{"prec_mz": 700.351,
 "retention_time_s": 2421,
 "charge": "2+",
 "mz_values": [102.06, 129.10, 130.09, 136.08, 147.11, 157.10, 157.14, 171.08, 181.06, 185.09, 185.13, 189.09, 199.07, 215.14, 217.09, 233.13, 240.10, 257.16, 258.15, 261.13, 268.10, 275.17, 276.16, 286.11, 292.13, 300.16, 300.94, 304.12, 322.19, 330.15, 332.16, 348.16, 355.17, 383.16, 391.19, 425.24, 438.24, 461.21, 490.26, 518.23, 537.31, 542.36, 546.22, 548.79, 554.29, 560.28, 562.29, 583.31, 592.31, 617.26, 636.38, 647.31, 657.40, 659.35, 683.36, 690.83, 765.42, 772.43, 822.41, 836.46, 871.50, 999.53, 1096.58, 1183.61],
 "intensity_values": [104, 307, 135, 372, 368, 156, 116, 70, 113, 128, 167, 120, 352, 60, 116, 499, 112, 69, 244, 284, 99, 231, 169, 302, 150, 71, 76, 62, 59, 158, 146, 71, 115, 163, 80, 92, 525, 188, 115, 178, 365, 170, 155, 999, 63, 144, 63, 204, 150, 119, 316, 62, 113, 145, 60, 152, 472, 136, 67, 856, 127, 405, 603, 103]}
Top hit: ESSPYAEVVYQK (confidence 0.99)
Theoretical neutral mass: 1398.6667 Da
Backbone bonds with an ion: 10 of 11
Observed mass: 1398.687 Da
Order taken from the database: E1-S2
Marked peaks: 147.11: y1+; 275.17: y2+; 438.24: y3+; 537.31: y4+; 636.38: y5+; 765.42: y6+; 836.46: y7+; 999.53: y8+; 1096.58: y9+; 548.79: y9++; 1183.61: y10+; 592.31: y10++; 217.09: b2+; 304.12: b3+; 129.10: y1-H2O+; 130.09: y1-NH3+; 257.16: y2-H2O+; 258.15: y2-NH3+; 583.31: y10-H2O++; 199.07: b2-H2O+; 286.11: b3-H2O+; 383.16: b4-H2O+; 546.22: b5-H2O+; 617.26: b6-H2O+; 102.06: a1+; 189.09: a2+; 157.10: internal-SP-CO; 185.09: internal-SP; 233.13: internal-PY-CO; 261.13: internal-PY; 292.13: internal-YQ; 300.16: internal-AEV; 330.15: internal-SPY-H2O; 332.16: internal-PYA; 348.16: internal-SPY; 461.21: internal-PYAE; 560.28: internal-PYAEV; 659.35: internal-PYAEVV; 136.08: imm Y

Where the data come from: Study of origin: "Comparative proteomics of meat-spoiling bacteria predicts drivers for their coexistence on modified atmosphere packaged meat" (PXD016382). Conditions of this sample: material: bacterial cells; medium: meat simulation medium; time: exponential growth phase. Protease used: trypsin. Mass spectrometer Q Exactive HF-X, fragmentation HCD.